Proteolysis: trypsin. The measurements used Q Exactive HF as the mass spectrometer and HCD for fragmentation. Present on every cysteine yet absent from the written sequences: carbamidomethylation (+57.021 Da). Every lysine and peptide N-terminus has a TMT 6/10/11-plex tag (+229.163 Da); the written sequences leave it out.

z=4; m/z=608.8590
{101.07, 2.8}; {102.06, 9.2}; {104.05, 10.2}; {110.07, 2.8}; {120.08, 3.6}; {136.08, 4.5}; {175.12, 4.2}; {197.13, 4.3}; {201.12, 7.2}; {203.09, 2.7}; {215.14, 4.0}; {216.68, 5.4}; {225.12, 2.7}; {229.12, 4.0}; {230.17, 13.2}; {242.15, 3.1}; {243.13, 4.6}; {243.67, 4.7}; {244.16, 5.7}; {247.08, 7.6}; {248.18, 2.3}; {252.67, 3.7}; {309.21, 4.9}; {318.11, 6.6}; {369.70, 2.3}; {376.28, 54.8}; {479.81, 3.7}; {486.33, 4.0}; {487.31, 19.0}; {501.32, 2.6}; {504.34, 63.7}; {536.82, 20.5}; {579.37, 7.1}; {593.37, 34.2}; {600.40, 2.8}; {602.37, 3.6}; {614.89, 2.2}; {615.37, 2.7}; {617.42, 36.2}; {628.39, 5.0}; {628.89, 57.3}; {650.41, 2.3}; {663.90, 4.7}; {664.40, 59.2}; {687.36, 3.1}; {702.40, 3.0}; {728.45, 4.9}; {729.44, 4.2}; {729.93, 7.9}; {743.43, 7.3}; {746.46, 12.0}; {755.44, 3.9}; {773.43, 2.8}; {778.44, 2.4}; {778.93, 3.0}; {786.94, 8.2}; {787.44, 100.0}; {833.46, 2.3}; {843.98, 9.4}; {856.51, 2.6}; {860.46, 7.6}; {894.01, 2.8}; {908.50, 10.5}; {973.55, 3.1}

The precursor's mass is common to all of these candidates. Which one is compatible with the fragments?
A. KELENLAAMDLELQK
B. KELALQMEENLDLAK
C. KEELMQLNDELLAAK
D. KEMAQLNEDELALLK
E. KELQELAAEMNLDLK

Option A, KELENLAAMDLELQK.

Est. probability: 0.99
Peak labels: 101.07 -> imm(Q); 102.06 -> imm(E); 104.05 -> imm(M); 201.12 -> int. DL-CO; 203.09 -> int. AM; 215.14 -> int. EL-CO; 225.12 -> int. EL-H2O; 229.12 -> int. DL; 230.17 -> cleaved tag; 242.15 -> int. LQ; 243.13 -> int. EL; 244.16 -> y2-NH3²⁺; 247.08 -> int. MD; 252.67 -> y2²⁺; 309.21 -> y3²⁺; 318.11 -> int. AMD; 376.28 -> y1; 479.81 -> b4²⁺; 486.33 -> y2-H2O; 487.31 -> y2-NH3; 504.34 -> y2; 536.82 -> b5²⁺; 593.37 -> b6²⁺; 617.42 -> y3; 628.89 -> b7²⁺; 664.40 -> b8²⁺; 728.45 -> y4-H2O; 729.44 -> y4-NH3; 729.93 -> b9²⁺; 746.46 -> y4; 778.44 -> b10-H2O²⁺; 778.93 -> b10-NH3²⁺; 787.44 -> b10²⁺; 843.98 -> b11²⁺; 908.50 -> b12²⁺